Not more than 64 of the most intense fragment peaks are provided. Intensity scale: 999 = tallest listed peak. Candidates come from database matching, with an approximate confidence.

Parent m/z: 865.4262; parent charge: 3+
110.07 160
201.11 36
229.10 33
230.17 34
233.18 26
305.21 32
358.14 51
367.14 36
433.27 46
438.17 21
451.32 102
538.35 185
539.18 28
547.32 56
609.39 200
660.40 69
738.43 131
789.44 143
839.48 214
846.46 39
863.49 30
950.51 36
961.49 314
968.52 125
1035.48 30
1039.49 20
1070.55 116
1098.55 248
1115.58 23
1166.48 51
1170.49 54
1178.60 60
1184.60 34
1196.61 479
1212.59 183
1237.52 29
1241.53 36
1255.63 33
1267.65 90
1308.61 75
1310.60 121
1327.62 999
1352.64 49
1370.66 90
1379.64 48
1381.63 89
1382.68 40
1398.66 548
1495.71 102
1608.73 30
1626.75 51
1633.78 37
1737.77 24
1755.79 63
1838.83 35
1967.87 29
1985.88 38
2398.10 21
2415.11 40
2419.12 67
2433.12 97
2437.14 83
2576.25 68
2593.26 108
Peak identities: 451.32 y1 +K[+304.2071], 538.35 y2 +S, 609.39 y3 +A, 738.43 y4 +E, 839.48 y5 +T, 968.52 y6 +E, 1196.61 y8 +PM, 1267.65 y9 +A, 1382.68 y10 +D, 1633.78 y12 +HN, 433.27 b1 +[+304.2071]-Q, 547.32 b2 +N, 660.40 b3 +L, 789.44 b4 +E, 846.46 b5 +G, 961.49 b6 +D, 1098.55 b7 +H, 1212.59 b8 +N, 1327.62 b9 +D, 1398.66 b10 +A, 1495.71 b11 +P, 1626.75 b12 +M, 1755.79 b13 +E, 1985.88 b15 +TE, 950.51 y6-H2O, 1178.60 y8-H2O, 1310.60 b9-NH3, 1381.63 b10-NH3, 1608.73 b12-H2O, 1737.77 b13-H2O, 1838.83 b14-H2O, 1967.87 b15-H2O, 1070.55 a7, 1184.60 a8, 1370.66 a10, 201.11 int. PM-CO, 229.10 int. PM, 358.14 int. PME, 367.14 int. DHN, 438.17 int. HNDA, 110.07 H immonium, 305.21 tag ion
Suggested sequence: [+304.2071]-QNLEGDHNDAPMETEASK[+304.2071] (prob. 0.99)
Modified residues: a TMTpro tag on the N-terminus and a TMTpro tag on K18
Explained intensity: 84%
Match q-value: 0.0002
From protein: Heat shock 70 kDa protein 4L (Hspa4l, F7F2F3)
Residues the ladder does not order: none

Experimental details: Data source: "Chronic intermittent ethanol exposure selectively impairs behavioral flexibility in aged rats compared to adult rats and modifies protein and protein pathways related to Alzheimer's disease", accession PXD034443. Origin (species): Rattus norvegicus. Conditions of this sample: material: hippocampus; time: aged (70 weeks old at start); tmt mix: ethanol gavage and water gavage rats; fraction: 9. Digestion was done with trypsin. For these measurements the instrument was Q Exactive HF.